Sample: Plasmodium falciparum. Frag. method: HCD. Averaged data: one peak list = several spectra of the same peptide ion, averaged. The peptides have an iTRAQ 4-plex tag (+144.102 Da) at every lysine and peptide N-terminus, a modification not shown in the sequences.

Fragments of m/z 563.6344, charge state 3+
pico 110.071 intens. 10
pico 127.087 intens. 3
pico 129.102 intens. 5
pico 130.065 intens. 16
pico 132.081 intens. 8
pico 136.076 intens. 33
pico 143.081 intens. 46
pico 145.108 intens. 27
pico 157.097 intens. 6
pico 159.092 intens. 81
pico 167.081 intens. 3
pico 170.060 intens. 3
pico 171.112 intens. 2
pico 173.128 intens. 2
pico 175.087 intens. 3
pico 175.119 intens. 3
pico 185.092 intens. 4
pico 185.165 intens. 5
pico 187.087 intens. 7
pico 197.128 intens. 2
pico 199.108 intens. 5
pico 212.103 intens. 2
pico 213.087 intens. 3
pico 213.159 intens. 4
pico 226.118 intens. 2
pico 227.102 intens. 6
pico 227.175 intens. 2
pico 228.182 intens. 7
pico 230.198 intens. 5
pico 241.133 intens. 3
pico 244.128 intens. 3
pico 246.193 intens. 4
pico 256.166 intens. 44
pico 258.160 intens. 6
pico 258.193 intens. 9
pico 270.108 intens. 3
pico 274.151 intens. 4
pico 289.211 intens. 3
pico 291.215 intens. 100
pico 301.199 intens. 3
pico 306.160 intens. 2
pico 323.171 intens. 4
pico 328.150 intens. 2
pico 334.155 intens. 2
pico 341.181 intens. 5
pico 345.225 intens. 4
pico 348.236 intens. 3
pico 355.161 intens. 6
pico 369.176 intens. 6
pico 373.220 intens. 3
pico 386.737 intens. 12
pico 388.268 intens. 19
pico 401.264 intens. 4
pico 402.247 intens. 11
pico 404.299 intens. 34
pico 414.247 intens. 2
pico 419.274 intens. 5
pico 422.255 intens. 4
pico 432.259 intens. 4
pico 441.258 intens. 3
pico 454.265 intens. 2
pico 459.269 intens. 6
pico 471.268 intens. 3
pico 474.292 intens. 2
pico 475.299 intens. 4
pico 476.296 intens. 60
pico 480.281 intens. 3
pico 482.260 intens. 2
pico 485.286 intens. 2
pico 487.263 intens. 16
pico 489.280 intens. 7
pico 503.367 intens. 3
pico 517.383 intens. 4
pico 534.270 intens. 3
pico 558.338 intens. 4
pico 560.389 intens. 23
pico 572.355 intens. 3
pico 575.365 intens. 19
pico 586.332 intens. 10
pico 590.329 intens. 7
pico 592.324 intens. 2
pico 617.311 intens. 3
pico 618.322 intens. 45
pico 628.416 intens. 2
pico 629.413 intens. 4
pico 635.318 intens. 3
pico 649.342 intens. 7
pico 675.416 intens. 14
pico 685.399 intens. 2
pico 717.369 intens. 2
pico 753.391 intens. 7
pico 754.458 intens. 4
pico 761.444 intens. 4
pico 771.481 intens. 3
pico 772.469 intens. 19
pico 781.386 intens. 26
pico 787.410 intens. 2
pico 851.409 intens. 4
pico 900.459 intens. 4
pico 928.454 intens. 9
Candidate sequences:
- LSSGEYFWVGQK - almost certain, 99%
Molecular formula: C74[13C]6H117N17[15N]2O21
Calculated mass: 1687.8813 Da
Explained intensity: 52%
Cleavages seen: 11 of 11
Stretches of unproven order: none
Annotated peaks: int. VG-CO (129.10); Y immonium (136.08); intact tag (145.11); int. VG (157.10); W immonium (159.09); a1 (230.20); b1 (258.19); y1 (291.22); int. FW-CO (306.16); int. FW (334.16); b2 (345.23); y2-H2O (401.26); y2-NH3 (402.25); b3-H2O (414.25); y2 (419.27); b3 (432.26); y3-NH3 (459.27); b4-H2O (471.27); y3 (476.30); b4 (489.28); y4-NH3 (558.34); y4 (575.37); a5 (590.33); b5 (618.32); a6 (753.39); y5 (761.44); b6 (781.39); a7 (900.46); b7 (928.45)